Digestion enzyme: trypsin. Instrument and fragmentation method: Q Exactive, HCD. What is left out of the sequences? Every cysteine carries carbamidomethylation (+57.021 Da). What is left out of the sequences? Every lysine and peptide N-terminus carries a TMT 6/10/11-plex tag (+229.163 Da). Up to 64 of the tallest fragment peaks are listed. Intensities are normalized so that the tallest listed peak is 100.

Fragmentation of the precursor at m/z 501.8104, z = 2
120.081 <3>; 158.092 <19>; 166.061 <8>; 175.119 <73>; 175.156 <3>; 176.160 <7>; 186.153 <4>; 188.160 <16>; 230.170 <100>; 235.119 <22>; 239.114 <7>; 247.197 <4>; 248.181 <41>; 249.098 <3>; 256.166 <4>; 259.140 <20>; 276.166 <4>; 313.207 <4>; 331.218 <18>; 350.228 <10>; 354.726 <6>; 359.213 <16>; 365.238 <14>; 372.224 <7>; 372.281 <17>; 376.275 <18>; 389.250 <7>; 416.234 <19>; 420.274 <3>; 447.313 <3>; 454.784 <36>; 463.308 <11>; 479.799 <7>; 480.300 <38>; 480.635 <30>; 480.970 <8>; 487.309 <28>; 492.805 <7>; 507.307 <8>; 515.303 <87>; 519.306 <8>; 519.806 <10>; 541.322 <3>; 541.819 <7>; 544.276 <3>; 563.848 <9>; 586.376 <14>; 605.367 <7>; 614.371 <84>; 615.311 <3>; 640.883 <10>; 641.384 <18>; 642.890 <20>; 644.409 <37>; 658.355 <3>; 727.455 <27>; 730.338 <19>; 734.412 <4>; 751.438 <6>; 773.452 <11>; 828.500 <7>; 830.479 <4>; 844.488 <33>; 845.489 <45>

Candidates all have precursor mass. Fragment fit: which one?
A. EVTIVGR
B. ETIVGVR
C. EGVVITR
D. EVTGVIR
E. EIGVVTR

Final answer: C, EGVVITR. Matches (b and y ions) = 4 for A, 4 for B, 10 for C, 4 for D and 6 for E.

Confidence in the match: near certain
Fragment assignments: 158.09 is y1-17, 175.12 is y1, 230.17 is whole tag, 256.17 is internal-GVV, 259.14 is y2-17, 276.17 is y2, 331.22 is a1, 359.21 is b1, 372.22 is y3-17, 389.25 is y3, 416.23 is b2, 487.31 is a3, 492.81 is precursor-18^2, 515.30 is b3, 586.38 is a4, 614.37 is b4, 644.41 is y6, 727.46 is b5, 828.50 is b6